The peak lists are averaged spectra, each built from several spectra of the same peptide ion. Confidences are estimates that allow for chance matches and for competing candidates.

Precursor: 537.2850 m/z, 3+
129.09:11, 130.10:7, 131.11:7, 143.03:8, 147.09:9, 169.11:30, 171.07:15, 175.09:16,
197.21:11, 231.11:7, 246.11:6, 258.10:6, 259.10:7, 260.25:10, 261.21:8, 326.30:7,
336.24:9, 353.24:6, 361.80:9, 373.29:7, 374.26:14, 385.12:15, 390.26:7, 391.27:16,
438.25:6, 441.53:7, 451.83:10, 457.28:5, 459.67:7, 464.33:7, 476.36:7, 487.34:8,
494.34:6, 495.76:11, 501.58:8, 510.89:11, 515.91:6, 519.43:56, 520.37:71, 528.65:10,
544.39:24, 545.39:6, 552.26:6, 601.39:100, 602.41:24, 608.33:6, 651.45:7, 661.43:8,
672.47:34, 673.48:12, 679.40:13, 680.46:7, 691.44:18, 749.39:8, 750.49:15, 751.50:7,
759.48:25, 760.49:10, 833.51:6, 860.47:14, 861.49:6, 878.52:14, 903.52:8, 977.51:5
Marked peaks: 175.09: y1; 246.11: y2; 336.24: b3; 374.26: y3; 457.28: y10-H2O^2; 464.33: b4; 487.34: y4; 544.39: y5; 601.39: y6; 602.41: y6 M+1; 608.33: b6; 651.45: a7; 661.43: b7-H2O; 672.47: y7; 673.48: y7 M+1; 679.40: b7; 680.46: b7 M+1; 750.49: b8; 751.50: b8 M+1; 759.48: y8; 760.49: y8 M+1; 833.51: b9-H2O; 860.47: y9; 861.49: y9 M+1
Candidate peptides: {"VVHQGSAATSAGGLQAR": 0.99}
Mods: none
Elemental formula: C66H112N24O23
Calculated mass: 1608.8332 Da
Matched intensity: 44%

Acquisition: The sample was sourced from Zea mays. Peptide fragmentation: HCD. Low-resolution MS/MS; allow 0.5 m/z on fragment masses.